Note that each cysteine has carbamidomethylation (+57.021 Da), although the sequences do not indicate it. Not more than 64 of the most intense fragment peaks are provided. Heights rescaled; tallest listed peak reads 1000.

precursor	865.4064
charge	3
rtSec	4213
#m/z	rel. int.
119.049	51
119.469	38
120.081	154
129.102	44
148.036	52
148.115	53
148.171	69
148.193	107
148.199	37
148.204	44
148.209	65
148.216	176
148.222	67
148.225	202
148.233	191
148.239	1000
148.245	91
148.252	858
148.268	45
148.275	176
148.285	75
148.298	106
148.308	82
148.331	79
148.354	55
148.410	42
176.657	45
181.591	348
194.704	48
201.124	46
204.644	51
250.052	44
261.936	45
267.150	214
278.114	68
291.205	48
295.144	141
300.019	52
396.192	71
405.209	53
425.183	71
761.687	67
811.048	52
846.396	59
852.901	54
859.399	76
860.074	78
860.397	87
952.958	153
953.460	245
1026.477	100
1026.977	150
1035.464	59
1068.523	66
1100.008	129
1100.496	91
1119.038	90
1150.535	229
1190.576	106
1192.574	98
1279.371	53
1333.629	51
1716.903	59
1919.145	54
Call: FFTFM(ox)SIEEINALEEEDKNSGK (strong, 90%)
PTMs: oxidation on M5
Formula: C114H172N26O41S
Calculated mass: 2593.1894 Da
Mass error: +3.1 ppm
Share of listed intensity explained: 26%
Bonds covered: 8 of 21
Precursor neutral mass: 2593.197 Da
Fragment ions: 120.081: imm. F, 129.102: y1-H2O, 267.150: a2, 295.144: b2, 396.192: b3, 405.209: y4, 852.901: y15++, 859.399: prec-H2O+++, 952.958: y17++, 953.460: y17++ isotope, 1026.477: y18++, 1026.977: y18++ isotope, 1035.464: y9, 1100.008: y19++, 1150.535: y20++, 1333.629: y12

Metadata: Proteolysis was carried out with trypsin. Instrument for these spectra: Orbitrap Eclipse.